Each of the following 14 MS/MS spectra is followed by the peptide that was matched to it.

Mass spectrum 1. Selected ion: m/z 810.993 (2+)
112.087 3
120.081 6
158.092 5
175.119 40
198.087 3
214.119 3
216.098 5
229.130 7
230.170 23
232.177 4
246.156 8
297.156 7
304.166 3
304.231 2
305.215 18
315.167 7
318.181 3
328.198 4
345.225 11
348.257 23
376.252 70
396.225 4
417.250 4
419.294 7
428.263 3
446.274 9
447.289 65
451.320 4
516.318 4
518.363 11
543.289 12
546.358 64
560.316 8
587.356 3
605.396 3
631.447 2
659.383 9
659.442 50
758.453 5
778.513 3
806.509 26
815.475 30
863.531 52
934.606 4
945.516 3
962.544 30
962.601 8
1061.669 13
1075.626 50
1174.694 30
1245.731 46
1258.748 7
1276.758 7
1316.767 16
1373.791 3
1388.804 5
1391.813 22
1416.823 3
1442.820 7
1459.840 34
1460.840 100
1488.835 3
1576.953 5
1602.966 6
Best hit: (tmtpro)-AAVLFGVVNTVAR
Confidence: near certain
Other candidates: -
Mods: a TMTpro tag on the N-terminus; Explained intensity: 76%; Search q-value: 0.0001
Fragment matches: {"R-NH3 immonium": 112.09, "F immonium": 120.08, "y_1-NH3": 158.09, "y_1": 175.12, "NT-H2O internal": 198.09, "VN internal": 214.12, "NT internal": 216.10, "y_2-NH3": 229.13, "y_2": 246.16, "VNT-H2O internal": 297.16, "FGV internal": 304.17, "tag ion": 305.22, "VNT internal": 315.17, "LFG internal": 318.18, "y_3-NH3": 328.20, "y_3": 345.23, "a_1": 348.26, "b_1": 376.25, "VLFG internal": 417.25, "a_2": 419.29, "y_4-H2O": 428.26, "y_4": 446.27, "b_2": 447.29, "a_3": 518.36, "y_5-NH3": 543.29, "b_3": 546.36, "y_5": 560.32, "a_4": 631.45, "y_6": 659.38, "b_4": 659.44, "y_7": 758.45, "a_5": 778.51, "b_5": 806.51, "y_8": 815.48, "b_6": 863.53, "a_7": 934.61, "y_9-NH3": 945.52, "y_9": 962.54, "b_7": 962.60, "b_8": 1061.67, "y_10": 1075.63, "y_11": 1174.69, "y_12": 1245.73, "b_10-H2O": 1258.75, "b_10": 1276.76}

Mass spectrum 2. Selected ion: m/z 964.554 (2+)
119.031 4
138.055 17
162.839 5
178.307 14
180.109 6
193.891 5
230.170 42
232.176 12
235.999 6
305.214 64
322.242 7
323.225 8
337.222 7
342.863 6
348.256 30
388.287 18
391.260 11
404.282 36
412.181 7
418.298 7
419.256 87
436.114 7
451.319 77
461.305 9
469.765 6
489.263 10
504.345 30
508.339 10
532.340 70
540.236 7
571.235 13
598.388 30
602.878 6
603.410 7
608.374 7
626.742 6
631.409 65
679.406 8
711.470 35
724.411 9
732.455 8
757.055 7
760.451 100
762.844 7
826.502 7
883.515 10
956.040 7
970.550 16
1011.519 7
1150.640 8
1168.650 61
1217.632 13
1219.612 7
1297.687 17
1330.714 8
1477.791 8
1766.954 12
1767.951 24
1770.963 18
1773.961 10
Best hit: (tmtpro)-NIVEPTSGDLFK(tmtpro)
Confidence: near certain
Other candidates: -
Mods: a TMTpro tag on the N-terminus and a TMTpro tag on K12; Explained intensity: 63%; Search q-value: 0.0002
Fragment matches: {"tag ion": 305.21, "a_1": 391.26, "b_1": 419.26, "y_1": 451.32, "a_2": 504.35, "b_2": 532.34, "y_2": 598.39, "a_3": 603.41, "b_3": 631.41, "y_3": 711.47, "a_4": 732.46, "b_4": 760.45, "y_4": 826.50, "y_5": 883.52, "parent-NH3++": 956.04, "y_6": 970.55, "y_8-H2O": 1150.64, "y_8": 1168.65, "b_9": 1217.63, "y_9": 1297.69, "b_10": 1330.71, "b_11": 1477.79}

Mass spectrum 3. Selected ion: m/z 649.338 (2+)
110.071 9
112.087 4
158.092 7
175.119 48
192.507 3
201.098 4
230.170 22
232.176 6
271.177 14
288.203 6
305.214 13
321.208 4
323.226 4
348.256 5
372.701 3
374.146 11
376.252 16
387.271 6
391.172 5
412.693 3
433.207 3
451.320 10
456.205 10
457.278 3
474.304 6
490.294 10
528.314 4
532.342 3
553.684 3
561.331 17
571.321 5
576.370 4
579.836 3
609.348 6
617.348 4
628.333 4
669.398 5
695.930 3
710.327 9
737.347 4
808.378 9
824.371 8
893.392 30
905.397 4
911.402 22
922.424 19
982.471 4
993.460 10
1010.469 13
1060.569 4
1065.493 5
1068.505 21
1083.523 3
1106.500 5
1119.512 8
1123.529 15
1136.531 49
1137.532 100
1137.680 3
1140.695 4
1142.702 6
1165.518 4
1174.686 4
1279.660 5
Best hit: [+304.2071]-ANAC[+45.9877]NSVIR
Confidence: very likely
Other candidates: -
Fragment matches: {"R-NH3 immonium": 112.09, "y_1-NH3": 158.09, "y_1": 175.12, "y_2-NH3": 271.18, "y_2": 288.20, "tag ion": 305.21, "a_1": 348.26, "b_1": 376.25, "y_3": 387.27, "y_4-NH3": 457.28, "y_4": 474.30, "b_2": 490.29, "b_3": 561.33, "y_5-NH3": 571.32, "b_4": 710.33, "y_6": 737.35, "y_7": 808.38, "b_5": 824.37, "b_6-H2O": 893.39, "y_8-NH3": 905.40, "b_6": 911.40, "y_8": 922.42, "a_7": 982.47, "b_7": 1010.47}

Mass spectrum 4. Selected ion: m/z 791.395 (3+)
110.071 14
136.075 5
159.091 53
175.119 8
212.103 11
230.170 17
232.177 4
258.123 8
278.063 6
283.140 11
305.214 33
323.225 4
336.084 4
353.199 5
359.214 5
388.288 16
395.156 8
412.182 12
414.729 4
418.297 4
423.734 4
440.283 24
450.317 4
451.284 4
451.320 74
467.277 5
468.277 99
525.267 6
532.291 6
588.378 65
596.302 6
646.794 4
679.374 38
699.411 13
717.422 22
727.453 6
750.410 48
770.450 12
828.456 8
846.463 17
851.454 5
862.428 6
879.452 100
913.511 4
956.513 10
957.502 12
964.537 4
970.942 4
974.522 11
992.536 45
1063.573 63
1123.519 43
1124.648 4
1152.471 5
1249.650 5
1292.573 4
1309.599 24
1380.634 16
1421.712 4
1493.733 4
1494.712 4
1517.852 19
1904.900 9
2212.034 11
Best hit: [+304.2071]-YPNAELAWC[+45.9877]QEEHK[+304.2071]
Confidence: very likely
Other candidates: -
Fragment matches: {"H immonium": 110.07, "Y immonium": 136.08, "W immonium": 159.09, "PN internal": 212.10, "AW internal": 258.12, "C[+45.9877]Q internal": 278.06, "PNA internal": 283.14, "tag ion": 305.21, "WC[+45.9877] internal": 336.08, "y_3++": 359.21, "PNAE internal": 412.18, "y_4-H2O++": 414.73, "y_4++": 423.73, "a_1": 440.28, "y_1": 451.32, "b_1": 468.28, "PNAEL internal": 525.27, "y_2": 588.38, "PNAELA internal": 596.30, "y_7-NH3++": 646.79, "b_3": 679.37, "y_3-H2O": 699.41, "y_3": 717.42, "b_4": 750.41, "y_4-H2O": 828.46, "y_4": 846.46, "a_5": 851.45, "b_5-NH3": 862.43, "b_5": 879.45, "y_5-H2O": 956.51, "y_5-NH3": 957.50, "a_6": 964.54, "y_5": 974.52, "b_6": 992.54, "b_7": 1063.57, "y_6": 1123.52, "b_8": 1249.65, "y_7-NH3": 1292.57, "y_7": 1309.60, "y_8": 1380.63, "y_13": 1904.90}

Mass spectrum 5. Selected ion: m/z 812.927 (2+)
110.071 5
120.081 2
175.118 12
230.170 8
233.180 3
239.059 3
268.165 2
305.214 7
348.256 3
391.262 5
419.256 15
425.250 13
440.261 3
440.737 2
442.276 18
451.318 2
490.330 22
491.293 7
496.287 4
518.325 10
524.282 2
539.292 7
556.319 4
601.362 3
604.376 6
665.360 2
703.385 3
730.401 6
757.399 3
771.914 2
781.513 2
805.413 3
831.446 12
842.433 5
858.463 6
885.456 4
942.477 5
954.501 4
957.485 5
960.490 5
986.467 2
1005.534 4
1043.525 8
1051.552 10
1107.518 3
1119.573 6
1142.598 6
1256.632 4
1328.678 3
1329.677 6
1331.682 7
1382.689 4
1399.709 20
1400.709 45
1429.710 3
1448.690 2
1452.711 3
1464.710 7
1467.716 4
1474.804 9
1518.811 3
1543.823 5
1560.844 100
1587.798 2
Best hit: (tmtpro)-NVM(ox)EQFNPGLR
Confidence: near certain
Other candidates: -
Mods: a TMTpro tag on the N-terminus and oxidation on M3; Explained intensity: 37%; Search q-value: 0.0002
Fragment matches: {"F immonium": 120.08, "y_1": 175.12, "PGL internal": 268.17, "tag ion": 305.21, "a_1": 391.26, "b_1": 419.26, "y_4-NH3": 425.25, "y_4": 442.28, "a_2": 490.33, "b_2": 518.33, "y_5-NH3": 539.29, "y_5": 556.32, "b_3-CH4SO": 601.36, "b_3": 665.36, "y_6": 703.39, "b_4-CH4SO": 730.40, "y_7": 831.45, "b_5-CH4SO": 858.46, "y_8-H2O": 942.48, "y_8": 960.49, "b_6-CH4SO": 1005.53, "y_9-CH4SO": 1043.53, "y_9": 1107.52, "b_7-CH4SO": 1119.57, "y_10-CH4SO": 1142.60}

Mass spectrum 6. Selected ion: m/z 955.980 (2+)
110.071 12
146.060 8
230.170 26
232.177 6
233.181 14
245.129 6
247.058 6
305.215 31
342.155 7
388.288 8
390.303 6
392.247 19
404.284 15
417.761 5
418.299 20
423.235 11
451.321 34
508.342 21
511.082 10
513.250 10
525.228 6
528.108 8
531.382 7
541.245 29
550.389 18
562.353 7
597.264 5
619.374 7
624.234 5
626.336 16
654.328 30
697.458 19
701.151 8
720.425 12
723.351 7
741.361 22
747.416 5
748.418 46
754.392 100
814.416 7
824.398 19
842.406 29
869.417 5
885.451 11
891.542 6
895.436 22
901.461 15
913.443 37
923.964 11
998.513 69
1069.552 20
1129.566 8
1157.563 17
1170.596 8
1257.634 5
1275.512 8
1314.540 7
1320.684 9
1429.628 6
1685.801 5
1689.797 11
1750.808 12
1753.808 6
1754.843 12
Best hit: [+304.2071]-SC[+45.9877]ISTAPFPC[+45.9877]GK[+304.2071]
Confidence: very likely
Other candidates: -
Fragment matches: {"PF internal": 245.13, "PC[+45.9877] internal": 247.06, "tag ion": 305.22, "b_1": 392.25, "y_1": 451.32, "y_2": 508.34, "a_2": 513.25, "b_2": 541.25, "a_3": 626.34, "b_3": 654.33, "b_4-H2O": 723.35, "b_4": 741.36, "y_4": 754.39, "a_5": 814.42, "b_5-H2O": 824.40, "b_5": 842.41, "a_6": 885.45, "b_6-H2O": 895.44, "y_5": 901.46, "b_6": 913.44, "y_6": 998.51, "y_7": 1069.55, "a_8": 1129.57, "b_8": 1157.56, "y_8": 1170.60, "y_9": 1257.63}

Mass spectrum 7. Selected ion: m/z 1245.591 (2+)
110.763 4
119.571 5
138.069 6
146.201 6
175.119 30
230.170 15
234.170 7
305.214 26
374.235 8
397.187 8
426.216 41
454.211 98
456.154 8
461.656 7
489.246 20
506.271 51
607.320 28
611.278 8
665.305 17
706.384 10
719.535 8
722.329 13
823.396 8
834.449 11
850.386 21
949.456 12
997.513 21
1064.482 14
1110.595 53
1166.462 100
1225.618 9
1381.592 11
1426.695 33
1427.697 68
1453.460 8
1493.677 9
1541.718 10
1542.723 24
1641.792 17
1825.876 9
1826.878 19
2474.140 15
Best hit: [+304.2071]-C[+45.9877]PNGQVDSNDIYQVTPAYR
Confidence: very likely
Other candidates: -
Fragment matches: {"y_1": 175.12, "tag ion": 305.21, "a_1": 426.22, "b_1": 454.21, "y_4-NH3": 489.25, "y_4": 506.27, "y_5": 607.32, "PNGQVD internal": 611.28, "b_3": 665.31, "y_6": 706.38, "b_4": 722.33, "y_7": 834.45, "b_5": 850.39, "b_6": 949.46, "y_8": 997.51, "b_7": 1064.48, "y_9": 1110.60, "y_10": 1225.62, "y_12": 1426.70, "b_11": 1493.68, "y_13": 1541.72, "y_16": 1825.88, "y_16 isotope": 1826.88}

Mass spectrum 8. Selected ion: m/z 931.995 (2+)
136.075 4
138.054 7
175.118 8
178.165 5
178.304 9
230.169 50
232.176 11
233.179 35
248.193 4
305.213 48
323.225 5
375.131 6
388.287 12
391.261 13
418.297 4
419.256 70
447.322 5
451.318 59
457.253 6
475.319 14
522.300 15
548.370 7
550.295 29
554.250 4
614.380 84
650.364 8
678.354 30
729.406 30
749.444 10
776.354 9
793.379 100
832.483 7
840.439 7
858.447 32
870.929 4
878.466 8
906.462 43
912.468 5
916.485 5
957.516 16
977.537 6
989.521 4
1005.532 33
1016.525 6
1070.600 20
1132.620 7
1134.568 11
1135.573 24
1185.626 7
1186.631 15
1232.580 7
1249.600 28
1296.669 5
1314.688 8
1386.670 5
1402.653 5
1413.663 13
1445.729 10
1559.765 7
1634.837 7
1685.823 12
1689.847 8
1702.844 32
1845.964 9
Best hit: (tmtpro)-NMQDLVEDYK(tmtpro)
Confidence: near certain
Other candidates: -
Mods: a TMTpro tag on the N-terminus and a TMTpro tag on K10; Explained intensity: 65%; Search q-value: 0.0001
Fragment matches: {"Y immonium": 136.08, "tag ion": 305.21, "MQD internal": 375.13, "a_1": 391.26, "b_1": 419.26, "y_1": 451.32, "a_2": 522.30, "b_2": 550.30, "y_2": 614.38, "a_3": 650.36, "b_3": 678.35, "y_3": 729.41, "b_4-NH3": 776.35, "b_4": 793.38, "y_4-H2O": 840.44, "y_4": 858.45, "a_5": 878.47, "b_5": 906.46, "y_5": 957.52, "a_6": 977.54, "b_6": 1005.53, "y_6": 1070.60, "b_7": 1134.57, "y_7": 1185.63, "b_8-NH3": 1232.58, "b_8": 1249.60, "y_8-NH3": 1296.67}

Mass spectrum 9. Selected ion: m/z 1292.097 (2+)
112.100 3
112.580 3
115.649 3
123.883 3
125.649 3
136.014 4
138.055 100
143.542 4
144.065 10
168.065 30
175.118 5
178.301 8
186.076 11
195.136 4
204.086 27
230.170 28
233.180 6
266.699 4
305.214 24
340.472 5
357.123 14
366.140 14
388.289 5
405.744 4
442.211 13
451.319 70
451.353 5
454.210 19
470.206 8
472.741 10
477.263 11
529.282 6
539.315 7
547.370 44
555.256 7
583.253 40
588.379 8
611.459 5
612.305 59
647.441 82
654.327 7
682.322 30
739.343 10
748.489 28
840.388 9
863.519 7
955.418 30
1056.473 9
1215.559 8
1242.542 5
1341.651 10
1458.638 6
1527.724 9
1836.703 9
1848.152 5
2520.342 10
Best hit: [+304.2071]-C[+45.9877]EVGTDTWSQC[+45.9877]NDTPVK[+304.2071]
Confidence: very likely
Other candidates: -
Fragment matches: {"tag ion": 305.21, "y_1": 451.32, "b_1": 454.21, "a_2": 555.26, "b_2": 583.25, "y_3": 647.44, "a_3": 654.33, "b_3": 682.32, "b_4": 739.34, "y_4": 748.49, "b_5": 840.39, "y_5": 863.52, "b_6": 955.42, "b_7": 1056.47, "b_8": 1242.54, "y_9": 1341.65, "y_10": 1527.72}

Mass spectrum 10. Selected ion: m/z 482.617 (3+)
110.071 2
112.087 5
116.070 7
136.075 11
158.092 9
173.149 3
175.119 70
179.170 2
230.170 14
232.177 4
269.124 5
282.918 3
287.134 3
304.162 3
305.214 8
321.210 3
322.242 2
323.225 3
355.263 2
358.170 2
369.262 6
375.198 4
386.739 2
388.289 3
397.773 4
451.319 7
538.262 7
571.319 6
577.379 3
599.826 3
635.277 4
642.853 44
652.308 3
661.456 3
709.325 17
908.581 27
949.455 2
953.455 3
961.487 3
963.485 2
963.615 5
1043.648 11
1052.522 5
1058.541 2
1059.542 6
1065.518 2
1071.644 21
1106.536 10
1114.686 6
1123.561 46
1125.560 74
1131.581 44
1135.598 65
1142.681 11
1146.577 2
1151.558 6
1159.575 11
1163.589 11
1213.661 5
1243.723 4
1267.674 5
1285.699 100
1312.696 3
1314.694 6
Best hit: (tmtpro)-K(tmtpro)GNYAER
Confidence: near certain
Other candidates: -
Mods: a TMTpro tag on the N-terminus and a TMTpro tag on K1; Explained intensity: 30%; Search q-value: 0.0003
Fragment matches: {"R-NH3 immonium": 112.09, "Y immonium": 136.08, "y_1-NH3": 158.09, "y_1": 175.12, "y_2-NH3": 287.13, "y_2": 304.16, "tag ion": 305.21, "y_3-NH3": 358.17, "b_1++": 369.26, "y_3": 375.20, "b_2++": 397.77, "y_4": 538.26, "y_5-NH3": 635.28, "y_5": 652.31, "y_6": 709.33, "b_3": 908.58, "a_4": 1043.65, "b_4": 1071.64, "a_5": 1114.69, "b_5": 1142.68}

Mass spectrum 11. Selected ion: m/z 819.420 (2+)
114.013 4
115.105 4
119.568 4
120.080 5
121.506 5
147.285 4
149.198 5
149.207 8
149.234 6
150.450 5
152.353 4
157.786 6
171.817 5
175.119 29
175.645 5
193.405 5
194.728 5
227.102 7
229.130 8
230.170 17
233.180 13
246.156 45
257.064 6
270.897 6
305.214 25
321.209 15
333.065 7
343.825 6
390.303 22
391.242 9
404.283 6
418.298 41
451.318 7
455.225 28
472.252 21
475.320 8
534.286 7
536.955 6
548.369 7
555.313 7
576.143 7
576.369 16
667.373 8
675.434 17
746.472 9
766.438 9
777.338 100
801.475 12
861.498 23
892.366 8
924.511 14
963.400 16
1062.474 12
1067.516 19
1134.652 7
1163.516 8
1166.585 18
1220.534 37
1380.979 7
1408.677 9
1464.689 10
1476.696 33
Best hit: [+304.2071]-LGTVADC[+45.9877]GVPEAR
Confidence: very likely
Other candidates: -
Fragment matches: {"y_1": 175.12, "PE internal": 227.10, "y_2-NH3": 229.13, "y_2": 246.16, "tag ion": 305.21, "a_1": 390.30, "b_1": 418.30, "y_4-NH3": 455.23, "y_4": 472.25, "b_2": 475.32, "a_3": 548.37, "b_3": 576.37, "b_4": 675.43, "b_5": 746.47, "y_7": 777.34, "b_6": 861.50, "y_8": 892.37, "y_9": 963.40, "y_10": 1062.47, "b_8": 1067.52, "y_11": 1163.52, "b_9": 1166.59, "y_12": 1220.53}

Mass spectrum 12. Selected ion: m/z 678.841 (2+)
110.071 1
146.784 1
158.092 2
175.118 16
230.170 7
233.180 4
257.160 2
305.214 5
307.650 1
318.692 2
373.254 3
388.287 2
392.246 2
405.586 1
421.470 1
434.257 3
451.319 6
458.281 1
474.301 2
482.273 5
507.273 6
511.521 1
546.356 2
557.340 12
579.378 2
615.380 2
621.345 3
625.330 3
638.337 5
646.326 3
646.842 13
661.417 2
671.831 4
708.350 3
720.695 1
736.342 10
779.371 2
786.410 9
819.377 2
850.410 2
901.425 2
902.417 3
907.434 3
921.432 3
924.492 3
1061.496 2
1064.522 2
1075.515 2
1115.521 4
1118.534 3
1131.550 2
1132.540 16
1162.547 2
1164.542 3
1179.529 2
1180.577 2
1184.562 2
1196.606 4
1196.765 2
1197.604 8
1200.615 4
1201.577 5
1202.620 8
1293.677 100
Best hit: (tmtpro)-SDGGDM(ox)TVVR
Confidence: very likely
Other candidates: -
Mods: a TMTpro tag on the N-terminus and oxidation on M6; Explained intensity: 28%; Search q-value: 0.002
Fragment matches: {"y_1-NH3": 158.09, "y_1": 175.12, "y_2-NH3": 257.16, "tag ion": 305.21, "y_3": 373.25, "b_1": 392.25, "y_4": 474.30, "b_2": 507.27, "y_5-CH4SO": 557.34, "y_5": 621.35, "parent-CH4SO++": 646.84, "a_5": 708.35, "b_5": 736.34, "y_8-CH4SO": 786.41, "b_6-CH4SO": 819.38, "y_8": 850.41, "b_9-H2O": 1164.54}

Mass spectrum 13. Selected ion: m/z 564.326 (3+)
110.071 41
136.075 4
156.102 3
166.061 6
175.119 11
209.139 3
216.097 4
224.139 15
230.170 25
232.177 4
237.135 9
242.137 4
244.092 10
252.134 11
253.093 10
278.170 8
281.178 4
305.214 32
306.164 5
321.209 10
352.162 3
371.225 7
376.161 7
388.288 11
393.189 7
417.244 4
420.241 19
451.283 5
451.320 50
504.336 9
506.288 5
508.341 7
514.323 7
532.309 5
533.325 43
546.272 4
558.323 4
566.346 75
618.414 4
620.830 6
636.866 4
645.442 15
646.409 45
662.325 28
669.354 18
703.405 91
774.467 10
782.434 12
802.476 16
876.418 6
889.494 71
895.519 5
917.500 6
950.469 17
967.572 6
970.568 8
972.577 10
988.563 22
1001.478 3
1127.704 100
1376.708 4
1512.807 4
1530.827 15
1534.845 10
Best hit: (tmtpro)-DLLQDVHDK(tmtpro)
Confidence: near certain
Other candidates: -
Mods: a TMTpro tag on the N-terminus and a TMTpro tag on K9; Explained intensity: 56%; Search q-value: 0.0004
Fragment matches: {"H immonium": 110.07, "VH-CO internal": 209.14, "QD-CO internal": 216.10, "VH internal": 237.14, "QD internal": 244.09, "HD internal": 253.09, "tag ion": 305.21, "DVH internal": 352.16, "b_1": 420.24, "y_1": 451.32, "b_2": 533.33, "parent-H2O+++": 558.32, "y_2": 566.35, "a_3": 618.41, "b_8++": 620.83, "b_3": 646.41, "y_3": 703.41, "b_4": 774.47, "y_4": 802.48, "b_5": 889.49, "y_5": 917.50, "b_6": 988.56}

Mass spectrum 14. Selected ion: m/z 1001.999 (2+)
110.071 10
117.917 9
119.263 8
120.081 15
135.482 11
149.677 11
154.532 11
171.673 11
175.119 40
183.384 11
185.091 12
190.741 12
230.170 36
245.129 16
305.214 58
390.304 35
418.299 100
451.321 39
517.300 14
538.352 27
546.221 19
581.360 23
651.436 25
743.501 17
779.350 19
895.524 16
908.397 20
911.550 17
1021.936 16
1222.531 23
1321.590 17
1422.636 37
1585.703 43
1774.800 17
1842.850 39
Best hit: [+304.2071]-LYTVNAEEC[+45.9877]AAALER
Confidence: very likely
Other candidates: -
Fragment matches: {"y_1": 175.12, "tag ion": 305.21, "a_1": 390.30, "b_1": 418.30, "y_10-NH3++": 546.22, "b_2": 581.36, "y_7": 779.35, "b_5": 895.52, "y_8": 908.40, "y_11": 1222.53, "y_12": 1321.59, "y_13": 1422.64, "y_14": 1585.70}

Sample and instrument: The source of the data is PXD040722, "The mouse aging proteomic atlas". The specimen is from Mus musculus. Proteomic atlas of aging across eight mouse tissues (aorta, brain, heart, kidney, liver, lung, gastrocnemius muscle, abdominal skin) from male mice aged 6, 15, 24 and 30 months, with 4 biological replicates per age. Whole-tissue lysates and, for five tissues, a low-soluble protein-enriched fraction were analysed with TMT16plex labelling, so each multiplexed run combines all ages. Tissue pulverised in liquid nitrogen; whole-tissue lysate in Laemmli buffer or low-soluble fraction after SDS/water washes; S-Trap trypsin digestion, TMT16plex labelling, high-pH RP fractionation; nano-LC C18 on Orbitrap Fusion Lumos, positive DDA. Peptides were generated by digestion with trypsin. The instrument used was Orbitrap Fusion Lumos.